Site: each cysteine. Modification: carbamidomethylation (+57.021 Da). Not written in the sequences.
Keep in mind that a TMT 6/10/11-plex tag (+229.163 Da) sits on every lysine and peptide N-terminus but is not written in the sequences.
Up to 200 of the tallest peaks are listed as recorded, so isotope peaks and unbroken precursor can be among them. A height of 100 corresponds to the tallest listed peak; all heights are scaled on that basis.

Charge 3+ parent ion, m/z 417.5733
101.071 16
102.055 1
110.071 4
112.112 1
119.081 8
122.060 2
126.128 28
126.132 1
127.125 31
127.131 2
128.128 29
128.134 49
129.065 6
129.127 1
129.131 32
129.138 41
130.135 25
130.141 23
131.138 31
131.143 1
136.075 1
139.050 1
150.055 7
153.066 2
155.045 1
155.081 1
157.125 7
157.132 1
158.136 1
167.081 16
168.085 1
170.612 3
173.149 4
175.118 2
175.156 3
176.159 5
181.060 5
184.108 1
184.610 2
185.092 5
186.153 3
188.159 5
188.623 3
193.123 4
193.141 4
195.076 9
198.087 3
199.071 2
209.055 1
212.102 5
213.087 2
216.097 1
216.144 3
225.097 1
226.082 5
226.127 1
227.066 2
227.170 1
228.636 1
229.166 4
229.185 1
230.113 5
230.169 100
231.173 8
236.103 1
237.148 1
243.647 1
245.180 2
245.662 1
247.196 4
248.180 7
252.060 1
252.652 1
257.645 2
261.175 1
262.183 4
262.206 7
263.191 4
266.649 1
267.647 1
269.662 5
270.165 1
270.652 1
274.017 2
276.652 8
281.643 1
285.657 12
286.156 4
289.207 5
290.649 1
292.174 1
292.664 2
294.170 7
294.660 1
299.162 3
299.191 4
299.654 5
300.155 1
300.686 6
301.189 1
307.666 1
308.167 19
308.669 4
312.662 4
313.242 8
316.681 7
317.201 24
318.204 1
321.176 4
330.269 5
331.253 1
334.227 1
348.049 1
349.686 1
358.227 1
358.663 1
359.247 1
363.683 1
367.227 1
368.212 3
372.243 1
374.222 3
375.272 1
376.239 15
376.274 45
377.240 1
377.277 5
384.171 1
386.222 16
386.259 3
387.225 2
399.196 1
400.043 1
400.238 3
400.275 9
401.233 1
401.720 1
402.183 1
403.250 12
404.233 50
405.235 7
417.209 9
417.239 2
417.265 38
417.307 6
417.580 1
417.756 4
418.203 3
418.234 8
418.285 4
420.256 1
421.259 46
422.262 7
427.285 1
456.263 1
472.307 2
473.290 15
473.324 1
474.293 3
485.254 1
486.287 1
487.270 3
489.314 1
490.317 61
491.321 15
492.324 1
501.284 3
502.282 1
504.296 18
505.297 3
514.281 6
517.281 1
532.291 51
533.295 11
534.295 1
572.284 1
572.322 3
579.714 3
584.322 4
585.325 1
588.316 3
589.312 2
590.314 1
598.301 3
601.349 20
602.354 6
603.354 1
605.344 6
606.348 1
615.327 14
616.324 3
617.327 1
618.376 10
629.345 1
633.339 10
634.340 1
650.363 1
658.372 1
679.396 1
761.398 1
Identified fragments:
ion	m/z
y1 +K	376.274
y2 +N	490.317
y2++	245.662
y3 +Q	618.376
b1 +S	317.201
b2 +S	404.233
b3 +Q	532.291
b4 +T	633.339
b5 +Q	761.398
y1-NH3	359.247
y2-H2O	472.307
y2-NH3	473.290
y2-NH3++	237.148
y3-NH3	601.349
b2-H2O	386.222
b3-H2O	514.281
b4-H2O	615.327
a1	289.207
a2	376.239
a3	504.296
a4	605.344
int(SQ-H2O)	198.087
int(QT-H2O)	212.102
int(SQ)	216.097
int(QT)	230.113
imm. Q	101.071
intact tag	230.169
reporter	126.128
reporter	126.132
reporter	127.125
reporter	127.131
reporter	128.128
reporter	128.134
reporter	129.127
reporter	129.131
reporter	129.138
reporter	130.135
reporter	130.141
reporter	131.138
reporter	131.143
intact tag isotope	231.173
b1 isotope	318.204
a2 isotope	377.240
y1 isotope	377.277
b2-H2O isotope	387.225
b2 isotope	405.235
y2-NH3 isotope	474.293
y2 isotope	491.321
y2 2nd isotope	492.324
a3 isotope	505.297
b3 isotope	533.295
b3 2nd isotope	534.295
y3-NH3 isotope	602.354
y3-NH3 2nd isotope	603.354
a4 isotope	606.348
b4 isotope	634.340
Peptide candidates:
1. SSQTQNK [high, 99%]
Mods: only the fixed ones | Molecular formula: C46[13C]8H93N13[15N]2O18 | Monoisotopic mass: 1249.7032 Da | Mass error: -4.1 ppm

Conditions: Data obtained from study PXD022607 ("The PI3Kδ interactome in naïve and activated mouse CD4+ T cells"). Taxon: Mus musculus. The sample: material: CD4+ T cell blasts; extract: streptavidin affinity purification; mixed: p110δ-AviTag vs control pull-down, unstimulated vs TCR-stimulated. Digest: trypsin. Peptides were fragmented with HCD and the spectra were recorded on Q Exactive Plus.